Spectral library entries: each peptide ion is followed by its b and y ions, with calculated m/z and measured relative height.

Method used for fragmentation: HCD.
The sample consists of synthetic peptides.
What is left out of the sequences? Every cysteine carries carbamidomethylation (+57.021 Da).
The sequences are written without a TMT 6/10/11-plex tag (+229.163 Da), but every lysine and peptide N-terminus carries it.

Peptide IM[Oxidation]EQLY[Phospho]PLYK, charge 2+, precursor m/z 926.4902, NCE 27
343.254 59 b1
376.276 92 y1
490.290 20 b2
539.339 33 y2
619.332 31 b3
652.423 4 y3
747.391 28 b4
749.476 100 y4
755.367 6 y9²⁺
860.475 25 b5
992.506 30 y5
1103.505 45 b6
1105.590 20 y6
1313.641 9 b8
1362.691 6 y8
1476.705 18 b9
1509.726 11 y9

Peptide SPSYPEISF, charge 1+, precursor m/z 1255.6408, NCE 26
317.202 16 b1
366.202 1 y3
501.287 13 b3
592.298 18 y5
664.350 100 b4
755.361 6 y6
761.403 2 b5
890.446 39 b6
939.446 43 y8
1003.530 57 b7
1090.562 27 b8

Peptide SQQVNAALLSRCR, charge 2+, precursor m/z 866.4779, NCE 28
175.119 34 y1
317.202 21 b1
335.150 8 y2
445.261 16 b2
573.319 35 b3
578.283 3 y4
672.388 21 b4
691.367 5 y5
699.407 13 b11²⁺
779.422 21 b12²⁺
786.431 18 b5
857.468 100 b6
875.488 3 y7
928.505 27 b7
946.525 5 y8
1041.589 18 b8
1060.568 10 y9
1154.673 13 b9
1159.636 5 y10
1241.705 5 b10
1287.695 3 y11
1415.754 3 y12

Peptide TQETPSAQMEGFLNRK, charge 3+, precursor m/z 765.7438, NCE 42
266.692 4 y2²⁺
323.714 2 y3²⁺
331.218 63 b1
376.276 78 y1
380.256 4 y4²⁺
453.790 3 y5²⁺
459.276 58 b2
482.301 43 y6²⁺
532.377 4 y2
546.822 2 y7²⁺
588.319 100 b3
676.371 5 y9²⁺
689.367 89 b4
711.890 5 y10²⁺
755.406 5 y11²⁺
759.504 5 y4
803.932 18 y12²⁺
854.456 5 y13²⁺
873.452 20 b6
906.572 4 y5
918.977 2 y14²⁺
944.489 16 b7
960.478 3 b15²⁺
963.594 21 y6
1072.547 13 b8
1092.636 10 y7
1203.588 3 b9
1223.677 10 y8
1332.630 3 b10
1351.735 6 y9
1422.772 4 y10
1509.805 4 y11
1606.857 8 y12

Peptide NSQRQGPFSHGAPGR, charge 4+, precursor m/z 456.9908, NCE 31
175.119 5 y1
297.659 9 y6²⁺
329.193 15 y3
341.175 3 y7²⁺
358.206 1 b4²⁺
400.230 5 y4
431.245 2 b2
450.746 13 b6²⁺
456.904 10 b10³⁺
457.252 100 y5
475.911 10 b11³⁺
499.590 3 b12³⁺
559.304 4 b3
572.807 19 b8²⁺
616.323 45 b9²⁺
748.881 2 b12²⁺

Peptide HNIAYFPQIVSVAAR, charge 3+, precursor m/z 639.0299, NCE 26
175.119 1 y1
241.140 2 b2²⁺
297.682 16 b3²⁺
317.193 1 y3
333.200 50 b4²⁺
414.732 59 b5²⁺
416.262 4 y4
470.782 100 y9²⁺
481.272 4 b2
488.266 15 b6²⁺
503.294 20 y5
536.792 5 b7²⁺
544.317 21 y10²⁺
594.356 9 b3
600.822 23 b8²⁺
602.362 40 y6
657.364 12 b9²⁺
665.393 28 b4
706.898 1 b10²⁺
715.446 31 y7
828.457 56 b5
843.505 14 y8
940.557 96 y9
975.525 71 b6
1087.626 9 y10
1200.636 2 b8
1250.689 7 y11
1321.726 1 y12

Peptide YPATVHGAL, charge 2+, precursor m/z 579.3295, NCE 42
132.102 5 y1
203.139 1 y2
299.171 2 y6²⁺
393.234 72 b1
397.219 19 y4
449.753 15 b6²⁺
478.264 16 b7²⁺
490.286 3 b2
513.782 1 b8²⁺
561.323 28 b3
662.371 100 b4
761.440 59 b5
765.425 2 y8

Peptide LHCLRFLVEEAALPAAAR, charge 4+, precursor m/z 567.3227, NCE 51
175.119 51 y1
240.660 1 b2²⁺
243.145 16 y5²⁺
246.156 6 y2
303.848 2 b5³⁺
317.193 19 y3
320.676 9 b3²⁺
343.254 24 b1
377.218 2 b4²⁺
388.230 50 y4
455.268 27 b5²⁺
480.313 14 b2
485.283 100 y5
528.802 13 b6²⁺
585.344 22 b7²⁺
598.367 5 y6
634.879 13 b8²⁺
640.344 7 b3
669.404 5 y7
699.400 22 b9²⁺
753.428 4 b4
763.921 11 b10²⁺
799.440 3 b11²⁺
909.529 2 b5
1169.682 2 b7

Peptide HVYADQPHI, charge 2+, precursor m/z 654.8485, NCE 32
269.161 37 y2
350.703 8 b4²⁺
366.214 72 y3
367.229 35 b1
408.216 16 b5²⁺
466.298 29 b2
472.245 52 b6²⁺
494.272 7 y4
520.772 12 b7²⁺
589.301 36 b8²⁺
609.299 4 y5
629.361 18 b3
700.398 11 b4
815.425 81 b5
843.400 8 y7
942.468 6 y8
943.484 100 b6

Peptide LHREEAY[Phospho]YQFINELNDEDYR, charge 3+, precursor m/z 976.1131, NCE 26
175.119 11 y1
318.711 6 b3²⁺
338.182 100 y2
343.254 8 b1
383.232 6 b4²⁺
447.753 22 b5²⁺
453.209 8 y3
483.272 7 b6²⁺
582.252 19 y4
584.249 5 y9²⁺
604.787 15 b7²⁺
640.791 4 y10²⁺
686.318 20 b8²⁺
697.279 6 y5
714.326 4 y11²⁺
750.348 73 b9²⁺
811.322 23 y6
823.882 79 b10²⁺
880.424 50 b11²⁺
924.406 24 y7
937.445 29 b12²⁺
1001.967 32 b13²⁺
1053.448 19 y8
1058.509 16 b14²⁺
1115.530 6 b15²⁺
1167.491 51 y9
1173.044 15 b16²⁺
1280.575 21 y10
1295.078 43 b18²⁺
1427.644 14 y11
1499.688 5 b9

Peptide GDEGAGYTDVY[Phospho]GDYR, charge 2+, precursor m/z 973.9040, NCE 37
175.119 15 y1
287.192 4 b1
338.182 100 y2
402.219 27 b2
453.209 1 y3
510.231 2 y4
531.261 11 b3
588.283 7 b4
659.320 8 b5
716.341 10 b6
753.260 2 y5
852.329 13 y6
879.405 7 b7
967.356 2 y7
980.452 3 b8
1068.403 2 y8
1095.479 19 b9
1194.548 3 b10
1288.488 2 y10
1416.547 2 y12
1545.589 1 y13
1609.626 4 b13

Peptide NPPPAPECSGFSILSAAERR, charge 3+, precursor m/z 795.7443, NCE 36
166.114 10 y2²⁺
175.119 42 y1
266.154 12 y4²⁺
331.220 16 y2
344.213 99 b1
441.266 31 b2
647.349 14 y12²⁺
689.369 10 y6
706.409 86 b5
727.364 23 y13²⁺
802.453 17 y7
840.412 30 y15²⁺
875.931 11 y16²⁺
924.457 43 y17²⁺
932.504 20 b7
972.983 60 y18²⁺
1002.569 16 y9
1021.510 100 y19²⁺
1092.535 14 b8
1106.057 10 b19²⁺
1679.817 7 y15

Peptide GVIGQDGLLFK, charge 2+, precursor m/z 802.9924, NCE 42
287.192 78 b1
376.276 54 y1
386.260 100 b2
499.344 32 b3
523.344 33 y2
556.366 13 b4
636.428 17 y3
684.424 8 b5
749.512 3 y4
799.451 25 b6
806.534 19 y5
856.473 19 b7
921.561 5 y6
969.557 14 b8
1049.619 1 y7
1082.641 6 b9
1106.641 6 y8
1219.725 3 y9
1229.709 2 b10

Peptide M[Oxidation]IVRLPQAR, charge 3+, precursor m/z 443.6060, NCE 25
175.119 57 y1
236.137 33 y4²⁺
246.156 6 y2
292.679 6 y5²⁺
370.730 3 y6²⁺
373.233 41 b4²⁺
374.215 7 y3
377.206 10 b1
420.264 11 y7²⁺
429.775 21 b5²⁺
471.267 100 y4
476.806 14 y8²⁺
490.290 26 b2
542.331 35 b7²⁺
577.849 40 b8²⁺
584.352 46 y5
589.358 10 b3